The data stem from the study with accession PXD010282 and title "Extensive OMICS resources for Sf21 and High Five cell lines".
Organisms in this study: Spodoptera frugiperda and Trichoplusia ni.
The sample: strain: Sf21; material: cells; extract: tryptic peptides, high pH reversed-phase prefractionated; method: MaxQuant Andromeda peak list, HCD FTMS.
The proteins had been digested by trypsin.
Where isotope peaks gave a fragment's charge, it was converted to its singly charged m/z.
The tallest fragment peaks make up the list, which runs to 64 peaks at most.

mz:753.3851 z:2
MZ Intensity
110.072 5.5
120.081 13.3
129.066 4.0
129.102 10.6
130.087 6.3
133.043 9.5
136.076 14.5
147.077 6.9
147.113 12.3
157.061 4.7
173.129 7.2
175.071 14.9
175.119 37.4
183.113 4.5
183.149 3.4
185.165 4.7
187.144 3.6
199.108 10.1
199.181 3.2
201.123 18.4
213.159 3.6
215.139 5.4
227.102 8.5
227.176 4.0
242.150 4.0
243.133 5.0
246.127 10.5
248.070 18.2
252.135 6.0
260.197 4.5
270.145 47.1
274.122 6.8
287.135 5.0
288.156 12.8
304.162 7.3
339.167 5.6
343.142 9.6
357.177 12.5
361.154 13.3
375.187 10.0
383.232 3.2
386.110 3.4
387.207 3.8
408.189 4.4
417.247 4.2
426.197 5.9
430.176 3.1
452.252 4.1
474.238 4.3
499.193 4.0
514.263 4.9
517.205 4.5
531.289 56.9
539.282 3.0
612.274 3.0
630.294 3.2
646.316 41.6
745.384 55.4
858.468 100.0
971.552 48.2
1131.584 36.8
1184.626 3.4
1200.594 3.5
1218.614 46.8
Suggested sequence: SSLSC[Carbamidomethyl]ILVDNIER
Match confidence: near certain, 99%
Calculated monoisotopic mass: 1504.7555 Da; Mass error: +0.1 ppm; Share of listed intensity explained: 82%; Backbone bonds with an ion: 11 of 12; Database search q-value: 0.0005; Precursor neutral mass: 1504.756 Da; Residues the ladder does not order: none
Assigned peaks:
- 175.12: y1
- 304.16: y2
- 417.25: y3
- 531.29: y4
- 646.32: y5
- 745.38: y6
- 858.47: y7
- 971.55: y8
- 1131.58: y9
- 1218.61: y10
- 175.07: b2
- 288.16: b3
- 375.19: b4
- 287.14: y2-NH3
- 514.26: y4-NH3
- 1200.59: y10-H2O
- 157.06: b2-H2O
- 270.15: b3-H2O
- 357.18: b4-H2O
- 517.21: b5-H2O
- 630.29: b6-H2O
- 147.08: a2
- 173.13: internal-SL-CO
- 183.11: internal-SL-H2O
- 185.17: internal-LV-CO
- 199.18: internal-IL-CO
- 201.12: internal-SL
- 213.16: internal-LV
- 215.14: internal-IE-CO
- 227.18: internal-IL
- 243.13: internal-IE
- 246.13: internal-C[Carbamidomethyl]I-CO
- 248.07: internal-SC[Carbamidomethyl]
- 274.12: internal-C[Carbamidomethyl]I
- 343.14: internal-LSC[Carbamidomethyl]-H2O
- 361.15: internal-LSC[Carbamidomethyl]
- 387.21: internal-C[Carbamidomethyl]IL
- 474.24: internal-LSC[Carbamidomethyl]I
- 133.04: immonium C(cam)